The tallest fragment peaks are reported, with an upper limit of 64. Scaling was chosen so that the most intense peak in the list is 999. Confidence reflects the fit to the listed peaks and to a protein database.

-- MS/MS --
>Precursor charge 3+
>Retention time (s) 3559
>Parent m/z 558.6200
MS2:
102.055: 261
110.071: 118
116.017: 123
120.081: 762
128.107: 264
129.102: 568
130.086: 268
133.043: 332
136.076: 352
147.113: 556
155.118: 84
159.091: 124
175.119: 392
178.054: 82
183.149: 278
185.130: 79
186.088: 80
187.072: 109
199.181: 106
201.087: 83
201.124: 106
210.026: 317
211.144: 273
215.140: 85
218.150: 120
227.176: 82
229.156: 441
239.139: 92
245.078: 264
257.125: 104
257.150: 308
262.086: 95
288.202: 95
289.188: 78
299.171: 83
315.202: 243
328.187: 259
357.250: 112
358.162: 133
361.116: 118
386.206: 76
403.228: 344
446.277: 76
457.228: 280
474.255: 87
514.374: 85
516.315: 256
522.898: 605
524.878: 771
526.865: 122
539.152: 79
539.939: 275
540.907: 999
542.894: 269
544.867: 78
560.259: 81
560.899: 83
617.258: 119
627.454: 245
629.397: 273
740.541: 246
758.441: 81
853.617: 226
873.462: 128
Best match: (ac)-TIAEC(cam)LADELINAAK
Confidence: high, 99%
Modifications: acetylation on the N-terminus and carbamidomethylation on C5 | Theoretical neutral mass: 1672.8342 Da | Share of listed intensity explained: 39% | Cleavages seen: 12 of 14 | Organism: Homo sapiens | Precursor neutral mass: 1672.838 Da | Order not fixed by the main ion series: T1-I2, L6-A7
Labelled peaks: [(102.055, "imm. E"), (129.102, "y1-H2O"), (130.086, "y1-NH3"), (133.043, "imm. C(cam)"), (147.113, "y1"), (201.124, "y2-NH3"), (218.150, "y2"), (229.156, "a2"), (239.139, "b2-H2O"), (257.125, "internal-NAA"), (257.150, "b2"), (289.188, "y3"), (299.171, "internal-INA"), (315.202, "y6++"), (328.187, "b3"), (358.162, "internal-DEL"), (361.116, "internal-AEC(cam)"), (386.206, "y4-NH3"), (403.228, "y4"), (457.228, "b4"), (516.315, "y5"), (617.258, "b5"), (629.397, "y6"), (758.441, "y7"), (873.462, "y8")]

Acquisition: organism=Homo sapiens. Experimental condition: material: ejaculated spermatozoa. Cleavage enzyme: trypsin. Spectra were acquired by HCD fragmentation.